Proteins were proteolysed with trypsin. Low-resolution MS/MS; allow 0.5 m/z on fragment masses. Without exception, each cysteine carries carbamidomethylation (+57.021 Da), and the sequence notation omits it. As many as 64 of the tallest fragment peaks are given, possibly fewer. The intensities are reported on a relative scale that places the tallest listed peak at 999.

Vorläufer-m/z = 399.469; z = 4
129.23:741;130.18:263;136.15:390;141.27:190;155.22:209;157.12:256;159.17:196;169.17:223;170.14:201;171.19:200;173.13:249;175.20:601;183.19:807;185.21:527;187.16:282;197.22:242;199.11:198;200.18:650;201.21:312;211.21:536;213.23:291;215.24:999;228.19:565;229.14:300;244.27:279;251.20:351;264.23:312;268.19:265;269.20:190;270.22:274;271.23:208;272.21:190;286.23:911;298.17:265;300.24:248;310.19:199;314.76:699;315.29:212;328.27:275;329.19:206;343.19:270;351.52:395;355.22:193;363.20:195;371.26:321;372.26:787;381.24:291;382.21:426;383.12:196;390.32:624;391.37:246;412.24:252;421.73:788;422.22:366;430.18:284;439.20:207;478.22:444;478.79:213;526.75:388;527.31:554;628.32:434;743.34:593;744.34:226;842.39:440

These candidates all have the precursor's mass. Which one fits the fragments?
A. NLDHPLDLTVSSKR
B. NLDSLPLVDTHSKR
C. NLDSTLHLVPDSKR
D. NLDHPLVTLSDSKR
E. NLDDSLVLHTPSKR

Final answer: B, NLDSLPLVDTHSKR. Matched b and y ions: 6 for A, 16 for B, 11 for C, 7 for D and 7 for E.

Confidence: very strong
Fragment assignments: y1 (175.20); y3 (390.32); y4 (527.31); y5 (628.32); y6 (743.34); y7 (842.39); y7(2+) (421.73); y8(2+) (478.22); y9(2+) (526.75); b2 (228.19); b3 (343.19); b4 (430.18); y1-H2O (157.12); a2 (200.18); y6+i (744.34)